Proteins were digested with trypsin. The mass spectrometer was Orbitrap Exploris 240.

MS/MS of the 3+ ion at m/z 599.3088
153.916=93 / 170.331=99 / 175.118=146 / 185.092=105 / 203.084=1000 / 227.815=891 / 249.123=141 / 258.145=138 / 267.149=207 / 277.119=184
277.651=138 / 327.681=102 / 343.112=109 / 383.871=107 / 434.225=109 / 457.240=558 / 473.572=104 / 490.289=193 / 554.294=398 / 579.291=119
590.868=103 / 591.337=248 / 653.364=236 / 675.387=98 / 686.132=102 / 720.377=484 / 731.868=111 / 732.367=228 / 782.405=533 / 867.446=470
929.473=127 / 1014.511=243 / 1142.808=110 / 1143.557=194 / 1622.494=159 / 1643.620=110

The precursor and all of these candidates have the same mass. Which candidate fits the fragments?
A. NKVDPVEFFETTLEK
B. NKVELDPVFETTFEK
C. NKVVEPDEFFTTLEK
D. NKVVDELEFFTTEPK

The answer is NKVDPVEFFETTLEK, option A.

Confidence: firm, 99%
Peak assignments:
249.123: int(EF-CO)
258.145: y2-H2O+
277.119: int(EF)
277.651: b5++
434.225: y7++
457.240: b4+
490.289: y4+
554.294: b5+
591.337: y5+
653.364: b6+
720.377: y6+
782.405: b7+
867.446: y7+
929.473: b8+
1014.511: y8+
1143.557: y9+